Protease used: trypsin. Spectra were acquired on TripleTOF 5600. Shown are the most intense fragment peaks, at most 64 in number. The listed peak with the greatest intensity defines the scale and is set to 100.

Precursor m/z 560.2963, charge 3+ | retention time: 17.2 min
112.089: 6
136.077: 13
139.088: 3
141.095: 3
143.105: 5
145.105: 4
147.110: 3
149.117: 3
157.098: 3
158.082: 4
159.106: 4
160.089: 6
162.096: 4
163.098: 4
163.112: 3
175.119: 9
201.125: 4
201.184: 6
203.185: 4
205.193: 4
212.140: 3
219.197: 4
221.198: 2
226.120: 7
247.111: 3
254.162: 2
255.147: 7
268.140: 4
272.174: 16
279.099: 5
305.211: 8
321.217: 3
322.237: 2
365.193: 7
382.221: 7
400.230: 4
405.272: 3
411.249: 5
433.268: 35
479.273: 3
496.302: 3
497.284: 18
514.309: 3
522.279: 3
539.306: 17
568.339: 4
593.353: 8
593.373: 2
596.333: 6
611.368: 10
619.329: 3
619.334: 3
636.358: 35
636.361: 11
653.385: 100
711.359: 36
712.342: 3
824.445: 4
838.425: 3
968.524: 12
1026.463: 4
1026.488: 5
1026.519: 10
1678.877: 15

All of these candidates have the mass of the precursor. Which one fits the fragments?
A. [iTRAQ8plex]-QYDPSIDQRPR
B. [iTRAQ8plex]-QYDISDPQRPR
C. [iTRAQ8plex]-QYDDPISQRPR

Final answer: B, [iTRAQ8plex]-QYDISDPQRPR. How many b and y ions match? 6 for A, 9 for B and 6 for C.

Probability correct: 99%
Fragment assignments:
  653.39 y5
  711.36 b3
  636.36 y5-NH3
  433.27 b1
  539.31 y4-NH3
  272.17 y2
  1678.88 precursor
  136.08 imm(Y)
  968.52 y8
  1026.52 b6
  175.12 y1
  305.21 whole tag
  382.22 internal PQR
  226.12 internal PQ
  255.15 y2-NH3
  596.33 b2
  411.25 y3-NH3
  279.10 internal YD
  568.34 a2
  824.45 b4
  201.13 internal IS
  405.27 a1
  838.43 y7-NH3
  479.27 internal PQRP
  254.16 y2-H2O